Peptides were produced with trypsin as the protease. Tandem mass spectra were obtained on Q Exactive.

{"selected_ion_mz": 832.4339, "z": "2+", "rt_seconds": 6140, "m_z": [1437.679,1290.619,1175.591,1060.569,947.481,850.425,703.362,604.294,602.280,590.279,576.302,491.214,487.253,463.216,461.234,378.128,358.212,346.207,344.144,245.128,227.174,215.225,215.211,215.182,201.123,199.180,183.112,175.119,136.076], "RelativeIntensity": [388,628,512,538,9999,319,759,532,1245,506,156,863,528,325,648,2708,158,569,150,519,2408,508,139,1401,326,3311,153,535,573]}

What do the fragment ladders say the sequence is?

A precursor at m/z 832.4339 with charge 2+ means a neutral mass of 1662.853 Da.

y fragments, read from the C-terminus, starting with one water and one proton (19.018):
y? 346.207: +327.189 = residues left unassigned
y? 461.234: +115.027 = D
y? 590.279: +129.045 = E
y? 703.362: +113.083 = L/I
y? 850.425: +147.063 = F
y? 947.481: +97.056 = P
y? 1060.569: +113.088 = L/I
y? 1175.591: +115.022 = D
y? 1290.619: +115.028 = D
y? 1437.679: +147.060 = F
From the last y ion to the whole peptide (MH+): 226.18 = perhaps L/I + L/I

b ladder (N-terminus first), start = proton (1.007):
b2 227.174: +226.167 = perhaps L/I + L/I
b? 604.294: +377.120 = residues left unassigned

The steps fix <gap 226.167>FDDLPFLED<gap 327.189>, where a mass stands for residues that they leave open. I and L are not distinguished.

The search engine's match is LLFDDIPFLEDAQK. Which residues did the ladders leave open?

LL accounts for the 226.167 gap (calc. 226.168).
AQK accounts for the 327.189 gap (calc. 327.191).
Calculated mass 1662.850 Da; observed 1662.853 Da.

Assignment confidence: almost certain, 99%
Annotated peaks:
ion	m/z
y3 +AQK	346.207
y4 +D	461.234
y5 +E	590.279
y6 +L	703.362
y7 +F	850.425
y8 +P	947.481
y9 +I	1060.569
y10 +D	1175.591
y11 +D	1290.619
y12 +F	1437.679
b2 +LL	227.174
b5 +FDD	604.294
a2	199.180
a5	576.302
int. PF	245.128
int. DDI	344.144
int. IPF	358.212
int. FDD	378.128
int. PFLE	487.253
int. LFDD	491.214
int. PFLED	602.280